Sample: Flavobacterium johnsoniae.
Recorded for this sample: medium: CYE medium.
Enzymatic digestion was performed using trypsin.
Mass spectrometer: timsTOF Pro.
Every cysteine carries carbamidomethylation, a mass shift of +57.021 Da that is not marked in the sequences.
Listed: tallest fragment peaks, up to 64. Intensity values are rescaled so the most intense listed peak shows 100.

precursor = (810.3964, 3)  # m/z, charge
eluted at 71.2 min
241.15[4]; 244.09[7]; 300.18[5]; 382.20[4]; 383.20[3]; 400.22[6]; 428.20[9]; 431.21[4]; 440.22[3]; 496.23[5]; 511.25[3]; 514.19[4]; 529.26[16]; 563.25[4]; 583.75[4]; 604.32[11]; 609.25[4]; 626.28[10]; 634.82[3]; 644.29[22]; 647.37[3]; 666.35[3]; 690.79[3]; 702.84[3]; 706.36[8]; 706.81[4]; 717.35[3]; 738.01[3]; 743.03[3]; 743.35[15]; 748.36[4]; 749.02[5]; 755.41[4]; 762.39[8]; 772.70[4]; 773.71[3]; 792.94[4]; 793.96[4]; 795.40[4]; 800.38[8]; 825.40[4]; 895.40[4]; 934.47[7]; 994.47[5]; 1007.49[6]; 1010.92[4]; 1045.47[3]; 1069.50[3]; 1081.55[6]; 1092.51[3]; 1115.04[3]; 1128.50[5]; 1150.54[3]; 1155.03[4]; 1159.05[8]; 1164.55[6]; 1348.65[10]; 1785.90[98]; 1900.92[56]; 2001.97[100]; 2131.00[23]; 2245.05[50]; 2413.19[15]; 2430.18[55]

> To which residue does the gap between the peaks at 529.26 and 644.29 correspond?
The spacing comes out at 115.03. That corresponds to aspartate (D), residue mass 115.03.

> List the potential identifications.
{"LANETDPVEEIHFTAGTPFNAR": "99%"}

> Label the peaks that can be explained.
604.32 → y5
762.39 → y7
934.47 → y9
1081.55 → y10
666.35 → y12++
795.40 → y14++
1785.90 → y16
1900.92 → y17
2001.97 → y18
2131.00 → y19
2245.05 → y20
772.70 → y21+++
529.26 → b5
644.29 → b6
1348.65 → b12
748.36 → b13++
1092.51 → b20++
511.25 → b5-H2O
626.28 → b6-H2O
825.40 → b15-H2O++
244.09 → internal-NE